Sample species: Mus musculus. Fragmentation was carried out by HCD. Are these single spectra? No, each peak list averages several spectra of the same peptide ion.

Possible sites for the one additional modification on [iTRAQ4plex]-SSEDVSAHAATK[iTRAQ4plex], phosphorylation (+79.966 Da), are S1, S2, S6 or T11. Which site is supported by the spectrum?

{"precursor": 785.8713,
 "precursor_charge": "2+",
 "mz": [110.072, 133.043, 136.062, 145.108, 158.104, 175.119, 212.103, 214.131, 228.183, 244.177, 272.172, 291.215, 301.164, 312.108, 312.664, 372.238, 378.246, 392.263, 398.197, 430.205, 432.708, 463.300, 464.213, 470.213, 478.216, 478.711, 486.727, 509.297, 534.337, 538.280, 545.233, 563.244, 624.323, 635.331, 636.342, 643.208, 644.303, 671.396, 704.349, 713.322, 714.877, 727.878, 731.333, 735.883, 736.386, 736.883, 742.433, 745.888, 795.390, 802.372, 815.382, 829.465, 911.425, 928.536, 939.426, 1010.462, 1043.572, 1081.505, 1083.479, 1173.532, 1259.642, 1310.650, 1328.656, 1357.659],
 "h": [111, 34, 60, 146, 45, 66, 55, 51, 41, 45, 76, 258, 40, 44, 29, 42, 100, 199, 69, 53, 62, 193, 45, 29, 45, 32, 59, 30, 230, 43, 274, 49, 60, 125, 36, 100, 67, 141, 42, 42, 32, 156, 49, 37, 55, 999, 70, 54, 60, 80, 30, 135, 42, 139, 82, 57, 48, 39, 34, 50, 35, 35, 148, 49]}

Putting the modification on S1 matches b1 at 312.108 and y11 at 1259.642; putting it on S2 does not. S1 fits b4 at 643.208, y7 at 829.465 and y8 at 928.536; the alternative, S6, fails to. The evidence from y2 at 392.263, y3 at 463.300 and y4 at 534.337 fits S1 and not T11. The modification resides on S1; written in full, [iTRAQ4plex]-S[Phospho]SEDVSAHAATK[iTRAQ4plex].

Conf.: secure
Peak identities:
ion	m/z
immonium H	110.072
tag ion	145.108
y1	291.215
b2-H3PO4	301.164
b1	312.108
y2	392.263
b3-H3PO4	430.205
y3	463.300
b8-H3PO4²⁺	470.213
y4	534.337
b4-H3PO4	545.233
b4	643.208
b5-H3PO4	644.303
y5	671.396
b6-H3PO4	731.333
prec-H3PO4²⁺	736.883
y6	742.433
b7-H3PO4	802.372
y7	829.465
y8	928.536
b8-H3PO4	939.426
b9-H3PO4	1010.462
b10-H3PO4	1081.505
y11	1259.642